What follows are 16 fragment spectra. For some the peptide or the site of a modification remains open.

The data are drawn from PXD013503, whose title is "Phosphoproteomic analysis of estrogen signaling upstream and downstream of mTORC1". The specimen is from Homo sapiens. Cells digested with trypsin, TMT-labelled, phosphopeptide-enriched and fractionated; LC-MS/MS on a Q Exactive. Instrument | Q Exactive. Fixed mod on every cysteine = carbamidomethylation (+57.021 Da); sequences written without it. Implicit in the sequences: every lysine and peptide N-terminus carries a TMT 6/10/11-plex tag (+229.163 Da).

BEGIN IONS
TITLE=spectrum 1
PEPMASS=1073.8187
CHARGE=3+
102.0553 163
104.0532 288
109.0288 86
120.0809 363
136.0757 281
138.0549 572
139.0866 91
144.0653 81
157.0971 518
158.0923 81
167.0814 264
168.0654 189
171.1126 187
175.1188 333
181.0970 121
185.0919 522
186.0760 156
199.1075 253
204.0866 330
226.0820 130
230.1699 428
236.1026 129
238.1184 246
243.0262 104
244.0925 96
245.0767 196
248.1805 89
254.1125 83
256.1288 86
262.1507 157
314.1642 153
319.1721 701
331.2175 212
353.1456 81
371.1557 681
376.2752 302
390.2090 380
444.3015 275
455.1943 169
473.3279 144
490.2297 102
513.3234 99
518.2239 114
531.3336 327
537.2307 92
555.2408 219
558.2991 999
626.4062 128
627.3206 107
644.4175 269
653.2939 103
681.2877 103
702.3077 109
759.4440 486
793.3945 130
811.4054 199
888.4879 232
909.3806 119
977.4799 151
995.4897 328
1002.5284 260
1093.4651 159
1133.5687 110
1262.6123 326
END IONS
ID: TISIDENMEPSPTGDFYPSPSS[+79.9663]PAAGSR (firm, 98%)
PTMs: phosphorylation on S22; Calculated mass: 3218.4318 Da; Cleavages seen: 17 of 27; Order taken from the database: P10-D15, F16-Y17, P18-S19, P20-S22, P23-A24
Peak identities: 558.2991 [y6] | 319.1721 [y3] | 371.1557 [internal PTGD] | 185.0919 [internal PS] | 157.0971 [internal PS-CO] | 759.4440 [b5] | 230.1699 [tag ion] | 390.2090 [y4] | 120.0809 [immonium F] | 175.1188 [y1] | 995.4897 [y11-H3PO4] | 531.3336 [b3] | 1262.6123 [b9] | 104.0532 [immonium M] | 136.0757 [immonium Y] | 444.3015 [b2] | 644.4175 [b4] | 167.0814 [internal PS-H2O] | 1002.5284 [b7] | 199.1075 [internal PT] | 238.1184 [internal PTG-H2O] | 888.4879 [b6] | 555.2408 [internal PSPTGD] | 331.2175 [b1] | 811.4054 [y9-H3PO4] | 245.0767 [internal DE] | 171.1126 [internal PT-CO] | 455.1943 [y9++] | 102.0553 [immonium E] | 1093.4651 [y11] | 262.1507 [y2] | 314.1642 [y7-H3PO4++] | 226.0820 [internal EN-H2O] | 626.4062 [b4-H2O] | 181.0970 [internal PT-H2O] | 909.3806 [y9] | 518.2239 [internal PTGDF] | 1133.5687 [b8] | 702.3077 [y13++] | 627.3206 [y7-H3PO4] | 681.2877 [internal PTGDFY] | 513.3234 [b3-H2O] | 244.0925 [internal EN] | 256.1288 [internal PTG] | 158.0923 [y1-NH3]

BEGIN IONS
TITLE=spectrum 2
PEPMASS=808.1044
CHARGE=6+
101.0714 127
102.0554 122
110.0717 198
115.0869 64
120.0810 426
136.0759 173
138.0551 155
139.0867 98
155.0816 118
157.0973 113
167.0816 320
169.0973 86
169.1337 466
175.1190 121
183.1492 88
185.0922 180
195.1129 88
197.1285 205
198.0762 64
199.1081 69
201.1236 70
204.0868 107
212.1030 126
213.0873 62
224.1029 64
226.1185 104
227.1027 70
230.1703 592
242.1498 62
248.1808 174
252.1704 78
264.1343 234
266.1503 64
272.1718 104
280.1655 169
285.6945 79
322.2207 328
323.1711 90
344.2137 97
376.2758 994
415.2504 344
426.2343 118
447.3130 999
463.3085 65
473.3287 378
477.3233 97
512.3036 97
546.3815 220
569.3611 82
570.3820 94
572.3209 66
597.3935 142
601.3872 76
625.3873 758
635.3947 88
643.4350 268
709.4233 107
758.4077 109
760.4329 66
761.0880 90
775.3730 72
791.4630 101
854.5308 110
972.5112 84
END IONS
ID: unassigned

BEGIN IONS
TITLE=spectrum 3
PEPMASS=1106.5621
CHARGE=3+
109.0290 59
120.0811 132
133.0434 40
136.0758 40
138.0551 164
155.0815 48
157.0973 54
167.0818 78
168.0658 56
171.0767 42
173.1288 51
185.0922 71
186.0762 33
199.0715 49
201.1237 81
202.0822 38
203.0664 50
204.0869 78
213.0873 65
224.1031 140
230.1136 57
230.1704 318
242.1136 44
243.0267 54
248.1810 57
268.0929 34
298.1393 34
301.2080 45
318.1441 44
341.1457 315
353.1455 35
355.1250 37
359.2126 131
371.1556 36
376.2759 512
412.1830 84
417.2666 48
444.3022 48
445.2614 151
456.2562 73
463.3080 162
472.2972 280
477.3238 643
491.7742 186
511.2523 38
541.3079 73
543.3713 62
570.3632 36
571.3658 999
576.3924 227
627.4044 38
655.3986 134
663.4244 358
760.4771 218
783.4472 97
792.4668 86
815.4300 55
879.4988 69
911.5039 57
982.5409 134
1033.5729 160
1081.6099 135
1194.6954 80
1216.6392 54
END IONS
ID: none found

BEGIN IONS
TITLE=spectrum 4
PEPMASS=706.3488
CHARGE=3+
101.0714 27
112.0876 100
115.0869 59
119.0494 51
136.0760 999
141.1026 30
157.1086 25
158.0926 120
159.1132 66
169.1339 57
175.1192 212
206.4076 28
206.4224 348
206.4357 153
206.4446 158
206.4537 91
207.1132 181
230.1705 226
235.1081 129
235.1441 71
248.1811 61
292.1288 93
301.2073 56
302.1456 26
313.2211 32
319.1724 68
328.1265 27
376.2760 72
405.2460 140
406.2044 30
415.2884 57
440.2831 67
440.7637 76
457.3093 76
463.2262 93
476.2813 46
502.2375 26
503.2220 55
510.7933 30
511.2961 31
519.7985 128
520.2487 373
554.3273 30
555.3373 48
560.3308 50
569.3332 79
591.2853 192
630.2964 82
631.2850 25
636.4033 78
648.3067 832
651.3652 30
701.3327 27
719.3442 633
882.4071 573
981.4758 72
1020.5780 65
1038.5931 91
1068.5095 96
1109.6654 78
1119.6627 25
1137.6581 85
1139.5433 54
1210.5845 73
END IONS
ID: ARPVSS[+79.9663]AASVYAGAGGSGSR (tentative, 55%); else ARPVS[+79.9663]SAASVYAGAGGSGSR (tentative, 40%)
The doubt is over which residue is modified.
Peak identities, assuming the first: 136.0760 [immonium Y] | 648.3067 [y8] | 719.3442 [y9] | 882.4071 [y10] | 520.2487 [y6] | 230.1705 [tag ion] | 175.1192 [y1] | 591.2853 [y7] | 207.1132 [internal YA-CO] | 405.2460 [b6-H3PO4++] | 235.1081 [internal YA] | 519.7985 [b9-H3PO4++] | 158.0926 [y1-NH3] | 112.0876 [immonium R-NH3] | 1068.5095 [y12] | 292.1288 [internal YAG] | 463.2262 [y5] | 1038.5931 [b9-H3PO4] | 1137.6581 [b10-H3PO4] | 630.2964 [y8-H2O] | 569.3332 [b10-H3PO4++] | 636.4033 [b4-NH3] | 457.3093 [b2] | 440.7637 [b7-H3PO4++] | 1210.5845 [y14] | 981.4758 [y11] | 319.1724 [y3] | 440.2831 [b2-NH3] | 301.2073 [b1] | 503.2220 [y6-NH3] | 1139.5433 [y13] | 476.2813 [b8-H3PO4++] | 406.2044 [y4] | 701.3327 [y9-H2O] | 302.1456 [y3-NH3] | 502.2375 [y6-H2O] | 631.2850 [y8-NH3] | 157.1086 [y1-H2O]

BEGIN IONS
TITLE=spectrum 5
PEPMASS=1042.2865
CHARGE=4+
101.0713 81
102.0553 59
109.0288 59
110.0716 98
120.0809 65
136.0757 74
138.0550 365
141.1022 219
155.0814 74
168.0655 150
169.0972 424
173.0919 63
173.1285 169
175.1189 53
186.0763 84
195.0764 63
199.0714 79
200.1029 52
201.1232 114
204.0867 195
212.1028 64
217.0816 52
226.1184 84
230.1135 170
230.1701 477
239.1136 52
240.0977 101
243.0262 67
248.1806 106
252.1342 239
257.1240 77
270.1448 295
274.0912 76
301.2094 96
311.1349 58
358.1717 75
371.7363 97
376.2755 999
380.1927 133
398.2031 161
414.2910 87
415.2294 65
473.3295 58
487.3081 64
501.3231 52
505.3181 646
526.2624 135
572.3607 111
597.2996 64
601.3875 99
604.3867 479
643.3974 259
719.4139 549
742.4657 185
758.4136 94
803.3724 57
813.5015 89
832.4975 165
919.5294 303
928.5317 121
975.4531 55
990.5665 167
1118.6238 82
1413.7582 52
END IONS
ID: not identified

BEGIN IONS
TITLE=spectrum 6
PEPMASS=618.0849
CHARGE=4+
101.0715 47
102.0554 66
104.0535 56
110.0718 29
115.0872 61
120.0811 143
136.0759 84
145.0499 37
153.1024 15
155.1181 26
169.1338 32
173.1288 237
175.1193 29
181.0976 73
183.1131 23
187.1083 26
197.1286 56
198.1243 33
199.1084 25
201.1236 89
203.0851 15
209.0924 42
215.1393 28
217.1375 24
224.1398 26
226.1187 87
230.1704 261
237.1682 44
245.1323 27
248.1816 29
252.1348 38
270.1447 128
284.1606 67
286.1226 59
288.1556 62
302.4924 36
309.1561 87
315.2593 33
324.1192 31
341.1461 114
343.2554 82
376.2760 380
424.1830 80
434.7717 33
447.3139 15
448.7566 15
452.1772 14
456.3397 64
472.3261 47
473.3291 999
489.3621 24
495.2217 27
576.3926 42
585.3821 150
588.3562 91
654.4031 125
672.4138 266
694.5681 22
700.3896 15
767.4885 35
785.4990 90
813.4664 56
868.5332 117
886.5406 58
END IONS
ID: no confident match

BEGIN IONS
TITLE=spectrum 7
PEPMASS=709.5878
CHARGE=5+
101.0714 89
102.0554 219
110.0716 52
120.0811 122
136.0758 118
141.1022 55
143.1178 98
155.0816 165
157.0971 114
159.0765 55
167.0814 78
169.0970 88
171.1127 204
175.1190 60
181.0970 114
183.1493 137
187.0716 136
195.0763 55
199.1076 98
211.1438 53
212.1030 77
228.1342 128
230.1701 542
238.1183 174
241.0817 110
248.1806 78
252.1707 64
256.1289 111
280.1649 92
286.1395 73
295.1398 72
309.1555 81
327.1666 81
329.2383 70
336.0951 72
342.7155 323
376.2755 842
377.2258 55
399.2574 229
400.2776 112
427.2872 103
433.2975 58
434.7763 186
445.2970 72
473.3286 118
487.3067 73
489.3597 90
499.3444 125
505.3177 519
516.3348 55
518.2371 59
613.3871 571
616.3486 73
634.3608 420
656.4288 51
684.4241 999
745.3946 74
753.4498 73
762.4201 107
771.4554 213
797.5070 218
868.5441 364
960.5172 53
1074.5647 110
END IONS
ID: none found

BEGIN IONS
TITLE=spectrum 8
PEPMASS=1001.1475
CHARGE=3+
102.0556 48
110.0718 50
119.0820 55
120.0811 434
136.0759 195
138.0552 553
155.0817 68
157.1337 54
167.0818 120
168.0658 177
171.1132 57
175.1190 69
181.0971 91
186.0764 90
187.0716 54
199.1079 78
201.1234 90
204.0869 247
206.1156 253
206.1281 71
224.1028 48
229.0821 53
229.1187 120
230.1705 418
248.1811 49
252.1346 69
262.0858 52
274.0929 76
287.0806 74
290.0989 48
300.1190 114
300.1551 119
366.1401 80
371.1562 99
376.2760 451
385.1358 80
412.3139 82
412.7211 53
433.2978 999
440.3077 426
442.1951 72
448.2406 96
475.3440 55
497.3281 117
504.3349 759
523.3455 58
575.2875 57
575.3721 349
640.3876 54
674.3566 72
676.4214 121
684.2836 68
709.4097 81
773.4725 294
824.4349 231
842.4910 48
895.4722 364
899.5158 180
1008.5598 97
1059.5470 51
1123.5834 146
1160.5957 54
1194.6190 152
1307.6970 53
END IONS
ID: PIGPDDAIDALSSDFTCGS[+79.9663]PTAAGK (firm, 99%)
PTMs: phosphorylation on S19; Calculated mass: 3000.4193 Da; Cleavages seen: 15 of 24; Order taken from the database: P1-I2, P4-D5, S12-S19
Peak identities: 433.2978 [y2] | 504.3349 [y3] | 376.2760 [y1] | 120.0811 [immonium F] | 440.3077 [b2] | 230.1705 [tag ion] | 895.4722 [b7] | 575.3721 [y4] | 773.4725 [y6] | 824.4349 [b6] | 899.5158 [y8-H3PO4] | 1194.6190 [b10] | 1123.5834 [b9] | 676.4214 [y5] | 229.1187 [internal ID] | 300.1551 [internal DAI] | 497.3281 [b3] | 1008.5598 [b8] | 181.0971 [internal PT-H2O] | 201.1234 [internal LS] | 412.3139 [a2] | 709.4097 [b5] | 385.1358 [internal GPDD] | 199.1079 [internal PT] | 155.0817 [internal GP] | 171.1132 [internal IG] | 1160.5957 [y10-H3PO4] | 187.0716 [internal DA] | 1307.6970 [b11] | 262.0858 [internal TC] | 1059.5470 [y9-H3PO4] | 290.0989 [internal SSD] | 842.4910 [y7-H3PO4]

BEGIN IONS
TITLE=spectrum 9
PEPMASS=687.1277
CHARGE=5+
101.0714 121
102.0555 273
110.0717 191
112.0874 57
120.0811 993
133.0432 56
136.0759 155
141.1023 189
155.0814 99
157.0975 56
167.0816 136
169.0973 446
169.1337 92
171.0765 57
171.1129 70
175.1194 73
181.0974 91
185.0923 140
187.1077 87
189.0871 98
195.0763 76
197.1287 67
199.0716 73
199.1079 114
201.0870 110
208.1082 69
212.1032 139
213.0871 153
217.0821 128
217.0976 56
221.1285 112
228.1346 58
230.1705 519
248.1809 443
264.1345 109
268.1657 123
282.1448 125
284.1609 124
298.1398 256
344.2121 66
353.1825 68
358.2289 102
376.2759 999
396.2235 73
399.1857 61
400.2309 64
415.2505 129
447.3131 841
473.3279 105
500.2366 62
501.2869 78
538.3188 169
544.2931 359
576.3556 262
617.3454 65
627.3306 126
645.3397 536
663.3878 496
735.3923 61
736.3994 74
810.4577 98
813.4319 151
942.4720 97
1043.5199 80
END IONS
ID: unassigned

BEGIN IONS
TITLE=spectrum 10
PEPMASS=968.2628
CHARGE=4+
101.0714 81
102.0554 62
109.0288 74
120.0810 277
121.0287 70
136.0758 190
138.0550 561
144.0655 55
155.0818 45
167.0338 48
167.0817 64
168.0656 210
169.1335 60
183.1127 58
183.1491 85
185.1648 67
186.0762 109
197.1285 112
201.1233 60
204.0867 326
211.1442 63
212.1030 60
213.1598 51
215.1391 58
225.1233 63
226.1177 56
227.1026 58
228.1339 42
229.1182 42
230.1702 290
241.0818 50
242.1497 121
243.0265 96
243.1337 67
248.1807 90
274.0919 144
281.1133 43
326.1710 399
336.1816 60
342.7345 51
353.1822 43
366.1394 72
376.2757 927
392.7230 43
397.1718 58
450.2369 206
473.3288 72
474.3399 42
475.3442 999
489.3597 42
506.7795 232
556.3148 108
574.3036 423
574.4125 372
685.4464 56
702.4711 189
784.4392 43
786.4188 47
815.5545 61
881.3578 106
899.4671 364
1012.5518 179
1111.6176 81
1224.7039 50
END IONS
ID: not identified

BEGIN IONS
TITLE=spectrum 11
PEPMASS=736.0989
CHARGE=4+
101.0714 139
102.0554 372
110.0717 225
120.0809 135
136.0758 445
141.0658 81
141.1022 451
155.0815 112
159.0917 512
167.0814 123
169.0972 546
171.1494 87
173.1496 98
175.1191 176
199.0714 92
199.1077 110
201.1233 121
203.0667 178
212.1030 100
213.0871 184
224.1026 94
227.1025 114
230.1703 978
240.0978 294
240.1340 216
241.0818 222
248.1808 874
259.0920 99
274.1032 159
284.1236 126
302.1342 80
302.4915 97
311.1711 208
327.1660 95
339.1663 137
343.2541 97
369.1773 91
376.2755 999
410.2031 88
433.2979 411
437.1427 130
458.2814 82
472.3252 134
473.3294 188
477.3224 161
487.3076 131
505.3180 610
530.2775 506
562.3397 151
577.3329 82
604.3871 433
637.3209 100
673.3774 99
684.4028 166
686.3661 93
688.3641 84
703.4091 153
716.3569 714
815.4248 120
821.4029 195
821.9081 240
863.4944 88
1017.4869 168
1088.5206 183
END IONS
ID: unassigned

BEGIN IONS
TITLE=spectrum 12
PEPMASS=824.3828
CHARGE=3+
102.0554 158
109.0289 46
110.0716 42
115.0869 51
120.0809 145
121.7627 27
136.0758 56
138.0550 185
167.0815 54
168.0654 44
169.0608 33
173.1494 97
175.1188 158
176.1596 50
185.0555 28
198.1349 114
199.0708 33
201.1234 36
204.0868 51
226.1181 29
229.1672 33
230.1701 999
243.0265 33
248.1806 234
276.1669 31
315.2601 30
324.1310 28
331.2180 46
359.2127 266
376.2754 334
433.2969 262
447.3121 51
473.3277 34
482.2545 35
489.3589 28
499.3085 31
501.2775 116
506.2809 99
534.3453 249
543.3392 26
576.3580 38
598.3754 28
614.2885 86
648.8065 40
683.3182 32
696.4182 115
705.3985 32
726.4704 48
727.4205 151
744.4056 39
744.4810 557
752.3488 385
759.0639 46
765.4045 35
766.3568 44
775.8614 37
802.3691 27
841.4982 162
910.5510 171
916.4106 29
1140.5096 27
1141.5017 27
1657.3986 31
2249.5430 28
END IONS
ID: EFMDTTGERS[+79.9663]PS[+79.9663]PLTGK (firm, 98%)
PTMs: phosphorylation on S10 and phosphorylation on S12; Calculated mass: 2470.1258 Da; Cleavages seen: 9 of 16; Order taken from the database: M3-D4, T5-E8, S10-S12, P13-L14
Peak identities: 230.1701 [tag ion] | 744.4810 [y5] | 752.3488 [b4] | 376.2754 [y1] | 359.2127 [b1] | 433.2969 [y2] | 534.3453 [y3] | 910.5510 [y7-H3PO4] | 102.0554 [immonium E] | 120.0809 [immonium F] | 506.2809 [b2] | 726.4704 [y5-H2O] | 331.2180 [a1] | 648.8065 [b9++] | 683.3182 [b10-H3PO4++] | 1141.5017 [b8 13C] | 1140.5096 [b8]

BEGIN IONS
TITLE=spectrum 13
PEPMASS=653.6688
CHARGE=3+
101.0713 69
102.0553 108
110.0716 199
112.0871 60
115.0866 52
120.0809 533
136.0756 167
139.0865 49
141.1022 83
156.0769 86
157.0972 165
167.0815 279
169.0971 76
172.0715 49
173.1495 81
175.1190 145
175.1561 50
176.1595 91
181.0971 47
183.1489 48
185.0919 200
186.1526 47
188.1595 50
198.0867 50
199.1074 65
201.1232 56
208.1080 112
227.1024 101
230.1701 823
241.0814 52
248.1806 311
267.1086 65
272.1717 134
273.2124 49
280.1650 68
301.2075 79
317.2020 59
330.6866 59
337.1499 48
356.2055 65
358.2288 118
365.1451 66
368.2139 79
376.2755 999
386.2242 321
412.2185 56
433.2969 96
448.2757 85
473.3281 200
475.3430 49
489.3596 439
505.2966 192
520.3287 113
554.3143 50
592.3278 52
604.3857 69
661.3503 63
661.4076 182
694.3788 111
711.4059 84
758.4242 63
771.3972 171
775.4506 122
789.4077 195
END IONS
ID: AFGSS[+79.9663]QPSLNGDIK (fair, 75%); else AFGSSQPS[+79.9663]LNGDIK (speculative, 15%); else AFGS[+79.9663]SQPSLNGDIK (speculative, 5%)
The doubt is over which residue is modified.
Peak identities, assuming the first: 376.2755 [y1] | 230.1701 [tag ion] | 120.0809 [immonium F] | 489.3596 [y2] | 789.4077 [b6-H3PO4] | 505.2966 [b3] | 661.4076 [y4] | 775.4506 [y5] | 448.2757 [b2] | 301.2075 [b1] | 604.3857 [y3] | 101.0713 [immonium Q] | 661.3503 [b5-H3PO4] | 758.4242 [y5-NH3] | 412.2185 [internal PSLN] | 592.3278 [b4] | 273.2124 [a1]

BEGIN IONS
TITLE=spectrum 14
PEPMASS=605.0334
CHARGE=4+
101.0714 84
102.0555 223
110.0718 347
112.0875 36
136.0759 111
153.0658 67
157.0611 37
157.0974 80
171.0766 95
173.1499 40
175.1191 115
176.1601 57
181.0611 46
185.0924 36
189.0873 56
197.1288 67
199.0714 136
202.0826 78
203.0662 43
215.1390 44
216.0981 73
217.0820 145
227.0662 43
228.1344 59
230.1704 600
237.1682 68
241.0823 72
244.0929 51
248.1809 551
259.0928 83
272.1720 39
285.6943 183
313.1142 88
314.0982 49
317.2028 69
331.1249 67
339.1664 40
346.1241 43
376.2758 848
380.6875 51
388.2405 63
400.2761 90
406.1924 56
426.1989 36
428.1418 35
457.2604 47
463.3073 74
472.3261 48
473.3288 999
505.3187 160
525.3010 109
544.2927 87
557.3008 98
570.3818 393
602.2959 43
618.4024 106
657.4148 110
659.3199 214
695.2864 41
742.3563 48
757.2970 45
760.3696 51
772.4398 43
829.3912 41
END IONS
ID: SAS[+79.9663]SDTSEELNSQDSPPK (fair, 75%); else SASS[+79.9663]DTSEELNSQDSPPK (speculative, 20%)
The doubt is over which residue is modified.
Peak identities, assuming the first: 473.3288 [y2] | 376.2758 [y1] | 230.1704 [tag ion] | 570.3818 [y3] | 102.0555 [immonium E] | 659.3199 [b5-H3PO4] | 285.6943 [y3++] | 657.4148 [y4] | 313.1142 [internal SQD-H2O] | 544.2927 [b4-H3PO4] | 101.0714 [immonium Q] | 317.2028 [b1] | 237.1682 [y2++] | 331.1249 [internal SQD] | 388.2405 [b2] | 760.3696 [b6-H3PO4] | 457.2604 [b3-H3PO4] | 757.2970 [b5] | 346.1241 [internal SEE] | 772.4398 [y5]

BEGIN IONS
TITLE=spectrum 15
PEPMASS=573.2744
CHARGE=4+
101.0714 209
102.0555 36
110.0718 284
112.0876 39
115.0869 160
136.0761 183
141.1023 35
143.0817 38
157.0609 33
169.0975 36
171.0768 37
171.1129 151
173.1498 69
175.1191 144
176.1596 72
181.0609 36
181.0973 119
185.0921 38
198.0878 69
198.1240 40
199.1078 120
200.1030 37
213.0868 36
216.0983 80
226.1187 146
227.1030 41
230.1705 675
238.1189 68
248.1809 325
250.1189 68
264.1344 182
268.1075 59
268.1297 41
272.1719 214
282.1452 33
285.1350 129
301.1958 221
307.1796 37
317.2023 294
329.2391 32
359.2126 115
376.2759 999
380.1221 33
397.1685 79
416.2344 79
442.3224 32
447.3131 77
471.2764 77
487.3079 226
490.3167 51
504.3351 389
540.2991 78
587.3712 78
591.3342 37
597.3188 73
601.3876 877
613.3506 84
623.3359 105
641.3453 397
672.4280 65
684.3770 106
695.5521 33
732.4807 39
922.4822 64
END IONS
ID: unknown

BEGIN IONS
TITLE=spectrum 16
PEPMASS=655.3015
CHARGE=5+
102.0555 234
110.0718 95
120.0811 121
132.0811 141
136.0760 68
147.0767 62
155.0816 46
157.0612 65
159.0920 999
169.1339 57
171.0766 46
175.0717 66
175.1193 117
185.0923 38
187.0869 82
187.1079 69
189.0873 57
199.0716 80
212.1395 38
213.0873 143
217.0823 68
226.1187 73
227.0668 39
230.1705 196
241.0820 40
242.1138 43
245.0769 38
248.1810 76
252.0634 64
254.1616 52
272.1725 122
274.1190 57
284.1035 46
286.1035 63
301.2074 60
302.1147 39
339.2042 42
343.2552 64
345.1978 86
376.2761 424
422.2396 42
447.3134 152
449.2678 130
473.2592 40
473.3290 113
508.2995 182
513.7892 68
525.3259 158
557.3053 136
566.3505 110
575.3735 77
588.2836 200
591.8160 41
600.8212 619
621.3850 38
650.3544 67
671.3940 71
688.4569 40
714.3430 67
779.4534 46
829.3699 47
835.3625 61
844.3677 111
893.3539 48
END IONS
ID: unassigned